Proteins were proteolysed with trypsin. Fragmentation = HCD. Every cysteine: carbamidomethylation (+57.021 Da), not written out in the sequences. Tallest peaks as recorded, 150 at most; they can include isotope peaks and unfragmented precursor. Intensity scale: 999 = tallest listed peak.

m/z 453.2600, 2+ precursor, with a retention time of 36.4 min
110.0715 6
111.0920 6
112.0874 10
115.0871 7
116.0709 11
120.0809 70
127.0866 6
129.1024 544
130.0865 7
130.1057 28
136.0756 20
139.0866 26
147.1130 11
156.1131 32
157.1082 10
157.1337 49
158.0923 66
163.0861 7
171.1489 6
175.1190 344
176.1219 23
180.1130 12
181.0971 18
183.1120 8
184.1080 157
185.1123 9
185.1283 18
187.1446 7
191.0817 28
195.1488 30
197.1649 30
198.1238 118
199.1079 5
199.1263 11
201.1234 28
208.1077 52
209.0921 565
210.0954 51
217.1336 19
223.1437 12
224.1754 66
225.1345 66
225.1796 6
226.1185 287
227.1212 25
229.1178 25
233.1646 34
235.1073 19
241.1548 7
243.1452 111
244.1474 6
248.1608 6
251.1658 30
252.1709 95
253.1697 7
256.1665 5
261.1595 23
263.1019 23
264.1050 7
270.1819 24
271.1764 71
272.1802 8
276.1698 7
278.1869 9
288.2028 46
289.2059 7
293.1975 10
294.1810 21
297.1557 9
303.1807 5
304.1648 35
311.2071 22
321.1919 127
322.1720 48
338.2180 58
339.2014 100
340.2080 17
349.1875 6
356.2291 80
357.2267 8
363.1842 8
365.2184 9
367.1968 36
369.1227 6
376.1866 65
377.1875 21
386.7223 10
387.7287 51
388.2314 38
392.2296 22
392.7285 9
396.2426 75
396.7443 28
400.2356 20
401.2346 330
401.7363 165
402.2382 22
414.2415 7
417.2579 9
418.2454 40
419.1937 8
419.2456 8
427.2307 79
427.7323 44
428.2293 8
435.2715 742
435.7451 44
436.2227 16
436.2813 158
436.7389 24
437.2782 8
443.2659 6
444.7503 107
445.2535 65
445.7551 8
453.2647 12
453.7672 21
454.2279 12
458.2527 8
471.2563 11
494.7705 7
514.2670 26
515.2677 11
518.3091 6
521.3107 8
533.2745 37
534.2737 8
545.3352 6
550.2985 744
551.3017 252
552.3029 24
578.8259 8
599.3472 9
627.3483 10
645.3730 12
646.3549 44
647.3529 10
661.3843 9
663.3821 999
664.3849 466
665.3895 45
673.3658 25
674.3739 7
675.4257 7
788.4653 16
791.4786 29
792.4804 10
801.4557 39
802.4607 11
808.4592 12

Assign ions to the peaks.
| m/z | ion |
|---|---|
| 175.1190 | y1 +R |
| 288.2028 | y2 +L |
| 435.2715 | y3 +F |
| 550.2985 | y4 +D |
| 663.3821 | y5 +L |
| 791.4786 | y6 +K |
| 396.2426 | y6^2+ |
| 243.1452 | b2 +NK |
| 356.2291 | b3 +L |
| 471.2563 | b4 +D |
| 157.1082 | y1-H2O |
| 158.0923 | y1-NH3 |
| 271.1764 | y2-NH3 |
| 417.2579 | y3-H2O |
| 418.2454 | y3-NH3 |
| 533.2745 | y4-NH3 |
| 645.3730 | y5-H2O |
| 646.3549 | y5-NH3 |
| 387.7287 | y6-NH3^2+ |
| 225.1345 | b2-H2O |
| 226.1185 | b2-NH3 |
| 338.2180 | b3-H2O |
| 339.2014 | b3-NH3 |
| 444.7503 | parent-NH3^2+ |
| 453.2647 | parent^2+ |
| 201.1234 | LD-CO internal |
| 229.1178 | LD internal |
| 233.1646 | FL-CO internal |
| 235.1073 | DF-CO internal |
| 261.1595 | FL internal |
| 263.1019 | DF internal |
| 376.1866 | LDF internal |
| 112.0874 | imm. R-NH3 |
| 120.0809 | imm. F |
| 176.1219 | y1 13C |
| 227.1212 | b2-NH3 13C |
| 244.1474 | b2 13C |
| 264.1050 | DF internal 13C |
| 272.1802 | y2-NH3 13C |
| 289.2059 | y2 13C |
| 340.2080 | b3-NH3 13C |
| 377.1875 | LDF internal 13C |
| 388.2314 | y6-NH3^2+ 13C |
| 396.7443 | y6^2+ 13C |
| 419.2456 | y3-NH3 13C |
| 445.2535 | parent-NH3^2+ 13C |
| 445.7551 | parent-NH3^2+ 13C2 |
| 534.2737 | y4-NH3 13C |
| 551.3017 | y4 13C |
| 552.3029 | y4 13C2 |
| 647.3529 | y5-NH3 13C |
| 664.3849 | y5 13C |
| 665.3895 | y5 13C2 |
| 792.4804 | y6 13C |

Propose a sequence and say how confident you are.
1. NKLDFLR: 90%